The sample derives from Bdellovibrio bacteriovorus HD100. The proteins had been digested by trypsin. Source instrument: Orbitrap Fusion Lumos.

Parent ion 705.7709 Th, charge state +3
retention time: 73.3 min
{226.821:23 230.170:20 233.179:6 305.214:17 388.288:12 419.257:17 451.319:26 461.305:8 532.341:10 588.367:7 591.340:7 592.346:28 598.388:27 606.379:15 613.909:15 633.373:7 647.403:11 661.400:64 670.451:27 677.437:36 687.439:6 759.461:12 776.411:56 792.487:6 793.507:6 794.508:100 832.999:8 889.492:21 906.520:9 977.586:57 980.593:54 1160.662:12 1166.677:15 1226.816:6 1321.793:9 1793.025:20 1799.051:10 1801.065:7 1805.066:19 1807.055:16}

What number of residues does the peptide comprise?
10 amino acid residues.

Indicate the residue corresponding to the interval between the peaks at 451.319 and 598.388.
The observed gap, 147.069, agrees with the residue mass of phenylalanine (F), 147.068.

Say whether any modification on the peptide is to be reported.
Yes. Present: a TMTpro tag on the N-terminus, a TMTpro tag on K6 and a TMTpro tag on K10.

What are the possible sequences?
(tmtpro)-NIEDIK(tmtpro)PVFK(tmtpro) - almost certain, 99%

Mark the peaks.
451.319 [y_1 +K(tmtpro)] | 598.388 [y_2 +F] | 794.508 [y_4 +PV] | 1226.816 [y_5 +K(tmtpro)] | 613.909 [y_5^2] | 670.451 [y_6^2 +I] | 792.487 [y_8^2 +ED] | 419.257 [b_1 +(tmtpro)-N] | 532.341 [b_2 +I] | 776.411 [b_4 +ED] | 889.492 [b_5 +I] | 1321.793 [b_6 +K(tmtpro)] | 661.400 [b_6^2] | 759.461 [b_8^2 +PV] | 832.999 [b_9^2 +F] | 305.214 [whole tag]

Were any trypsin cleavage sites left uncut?
None were missed.

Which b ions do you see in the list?
b1, b2, b4, b5, b6, b8 and b9.

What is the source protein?
Sodium/glutamate symporter (gltS, Q6MJZ3), residues 255 to 264.

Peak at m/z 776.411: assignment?
Peak m/z 776.411 -> b_4: the first 4 residues (NIED), charge 1+.